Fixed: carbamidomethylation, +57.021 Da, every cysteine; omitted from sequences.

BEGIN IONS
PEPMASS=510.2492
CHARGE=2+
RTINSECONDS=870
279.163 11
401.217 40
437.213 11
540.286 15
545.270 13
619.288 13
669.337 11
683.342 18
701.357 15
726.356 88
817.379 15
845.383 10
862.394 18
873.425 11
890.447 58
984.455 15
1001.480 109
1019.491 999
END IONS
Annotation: 279.16 (y4++), 401.22 (y3+), 437.21 (y7-NH3++), 540.29 (y4-NH3+), 619.29 (b5+), 669.34 (y5-NH3+), 726.36 (y6-NH3+), 845.38 (b7+), 873.43 (y7-NH3+), 890.45 (y7+), 1019.49 (precursor+)
Top candidate: EFGERPER
Match confidence: 99%
Mass error: +0.6 ppm; Explained intensity: 86%; Cleavages seen: 4 of 7

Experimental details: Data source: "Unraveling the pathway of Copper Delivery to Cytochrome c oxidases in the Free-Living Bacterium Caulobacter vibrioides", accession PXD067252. Derived from Caulobacter vibrioides NA1000. The digesting enzyme was trypsin. For these measurements the instrument was timsTOF Pro.